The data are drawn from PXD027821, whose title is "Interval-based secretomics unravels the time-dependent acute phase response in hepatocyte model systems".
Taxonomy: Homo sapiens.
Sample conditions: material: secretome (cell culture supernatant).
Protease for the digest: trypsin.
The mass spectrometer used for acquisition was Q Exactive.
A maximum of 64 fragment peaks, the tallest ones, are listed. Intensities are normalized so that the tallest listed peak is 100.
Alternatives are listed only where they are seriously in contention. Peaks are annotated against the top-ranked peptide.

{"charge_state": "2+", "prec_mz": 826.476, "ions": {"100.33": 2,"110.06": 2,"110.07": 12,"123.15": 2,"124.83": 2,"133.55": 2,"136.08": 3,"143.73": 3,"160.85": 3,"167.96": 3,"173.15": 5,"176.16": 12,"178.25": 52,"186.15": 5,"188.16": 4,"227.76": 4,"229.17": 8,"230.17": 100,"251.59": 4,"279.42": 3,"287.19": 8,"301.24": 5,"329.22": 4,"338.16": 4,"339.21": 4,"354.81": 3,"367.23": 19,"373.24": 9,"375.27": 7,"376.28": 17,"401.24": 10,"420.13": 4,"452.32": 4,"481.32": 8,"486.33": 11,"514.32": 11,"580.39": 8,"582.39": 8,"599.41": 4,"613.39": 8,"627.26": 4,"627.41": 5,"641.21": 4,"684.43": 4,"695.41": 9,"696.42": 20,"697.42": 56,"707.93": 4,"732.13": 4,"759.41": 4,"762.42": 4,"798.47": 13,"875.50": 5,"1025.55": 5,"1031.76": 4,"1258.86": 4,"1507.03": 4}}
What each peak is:
- 230.17: cleaved tag
- 376.28: y1
- 486.33: a3
- 514.32: b3
- 401.24: b2
- 373.24: a2
- 287.19: b1
- 627.41: b4
- 1025.55: y7
- 684.43: b5
- 599.41: a4
- 136.08: imm(Y)
Rank 1: (tmt)-GNIIGYSQVDK(tmt)
Estimated confidence: confident, 98%
Formula: C68[13C]8H124N16[15N]2O22
Intensity explained: 35%
Cleavages seen: 6 of 10
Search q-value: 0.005
Observed mass: 1650.937 Da